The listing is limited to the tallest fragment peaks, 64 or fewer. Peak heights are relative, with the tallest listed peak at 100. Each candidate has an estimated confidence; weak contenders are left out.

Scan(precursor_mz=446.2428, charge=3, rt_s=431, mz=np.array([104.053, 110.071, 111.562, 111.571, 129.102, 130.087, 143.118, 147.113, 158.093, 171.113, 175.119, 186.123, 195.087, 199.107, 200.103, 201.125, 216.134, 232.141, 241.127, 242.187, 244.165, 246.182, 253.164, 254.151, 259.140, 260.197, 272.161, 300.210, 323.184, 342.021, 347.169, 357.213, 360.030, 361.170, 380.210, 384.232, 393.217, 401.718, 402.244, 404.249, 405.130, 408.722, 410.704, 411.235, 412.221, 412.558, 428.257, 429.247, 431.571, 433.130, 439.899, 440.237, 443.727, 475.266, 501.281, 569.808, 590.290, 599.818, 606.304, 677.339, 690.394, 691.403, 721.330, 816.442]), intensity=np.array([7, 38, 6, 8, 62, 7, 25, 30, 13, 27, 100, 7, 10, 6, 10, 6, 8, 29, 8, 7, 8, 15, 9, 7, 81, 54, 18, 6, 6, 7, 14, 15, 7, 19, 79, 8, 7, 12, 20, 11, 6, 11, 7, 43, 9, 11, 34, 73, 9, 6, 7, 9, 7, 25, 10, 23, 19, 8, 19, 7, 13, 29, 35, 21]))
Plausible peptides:
#1 TPHGKPLMKDGR | firm, 99%
Modified residues: none
Elemental formula: C57H97N19O16S
Precursor mass error: -1.2 ppm
Bond coverage: 9 of 11
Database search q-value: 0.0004
Source protein: ErfK/YbiS/YcfS/YnhG family protein (Amuc_0515, B2UNY3)
Residues: 27-38
Protein's organism: Akkermansia muciniphila
Residues whose order the peaks leave open: G4-K5, P6-L7
Ion assignments:
- immonium M, 104.053
- immonium H, 110.071
- y1-NH3, 158.093
- a2, 171.113
- y1, 175.119
- b2, 199.107
- y2, 232.141
- internal HGK, 323.184
- y3, 347.169
- b7-H2O^2, 357.213
- y10^3, 380.210
- y7^2, 408.722
- y11^3, 412.558
- p-H2O^3, 440.237
- y4, 475.266
- y9^2, 501.281
- y10^2, 569.808
- y5, 606.304
- y7, 816.442

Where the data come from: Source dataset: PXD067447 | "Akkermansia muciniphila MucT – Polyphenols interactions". Organism: Akkermansia muciniphila ATCC BAA-835. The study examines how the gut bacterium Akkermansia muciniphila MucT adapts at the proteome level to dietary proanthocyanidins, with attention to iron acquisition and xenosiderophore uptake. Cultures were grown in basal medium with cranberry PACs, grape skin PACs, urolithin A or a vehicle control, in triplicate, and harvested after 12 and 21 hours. Conditions of this sample: strain: MucT (ATCC BAA-835); material: cells; medium: basal medium; treatment: vehicle control; time: 12 h. The enzyme used for digestion was trypsin. How were the spectra acquired? On Orbitrap Exploris 480, using HCD.